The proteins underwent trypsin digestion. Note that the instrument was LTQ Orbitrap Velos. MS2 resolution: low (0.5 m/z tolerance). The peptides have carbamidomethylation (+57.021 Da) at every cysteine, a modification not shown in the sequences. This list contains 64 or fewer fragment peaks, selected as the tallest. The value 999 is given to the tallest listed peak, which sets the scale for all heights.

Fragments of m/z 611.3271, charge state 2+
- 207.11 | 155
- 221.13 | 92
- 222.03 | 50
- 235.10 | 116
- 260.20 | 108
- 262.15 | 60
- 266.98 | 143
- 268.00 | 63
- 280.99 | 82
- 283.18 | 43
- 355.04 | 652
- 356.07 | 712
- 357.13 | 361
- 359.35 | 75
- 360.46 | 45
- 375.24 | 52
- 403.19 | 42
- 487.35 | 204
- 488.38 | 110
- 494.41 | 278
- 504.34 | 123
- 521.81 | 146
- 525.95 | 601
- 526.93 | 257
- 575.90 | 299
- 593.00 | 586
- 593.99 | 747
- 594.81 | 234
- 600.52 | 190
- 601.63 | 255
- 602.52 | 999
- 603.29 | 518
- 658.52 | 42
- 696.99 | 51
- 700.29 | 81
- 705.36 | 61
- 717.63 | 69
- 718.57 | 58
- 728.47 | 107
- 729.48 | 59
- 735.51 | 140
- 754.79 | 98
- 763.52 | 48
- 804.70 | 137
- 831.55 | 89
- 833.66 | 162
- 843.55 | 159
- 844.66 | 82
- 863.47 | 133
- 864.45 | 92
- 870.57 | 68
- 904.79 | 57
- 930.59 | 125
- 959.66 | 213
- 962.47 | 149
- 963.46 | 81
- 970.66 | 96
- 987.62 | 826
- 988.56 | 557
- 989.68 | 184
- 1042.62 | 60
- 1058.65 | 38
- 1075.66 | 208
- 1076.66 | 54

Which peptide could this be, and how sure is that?
  AYGSDQIQVLK	99%

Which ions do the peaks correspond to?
{"y(2)": 260.20, "y(3)": 359.35, "y(4)": 487.35, "y(5)": 600.52, "y(6)": 728.47, "y(7)": 843.55, "y(8)": 930.59, "y(9)": 987.62, "y(10)^2": 575.90, "b(2)": 235.10, "b(7)": 735.51, "b(8)": 863.47, "b(9)": 962.47, "b(10)": 1075.66, "b(10)-17": 1058.65, "a(2)": 207.11, "y(9)^2 or b(5)": 494.41, "p-18^2": 602.52, "y(6) isotope": 729.48, "y(7) isotope": 844.66, "b(8) isotope": 864.45, "b(9) isotope": 963.46, "y(9) isotope": 988.56, "b(10) isotope": 1076.66}

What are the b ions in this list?
b2, b7, b8, b9 and b10.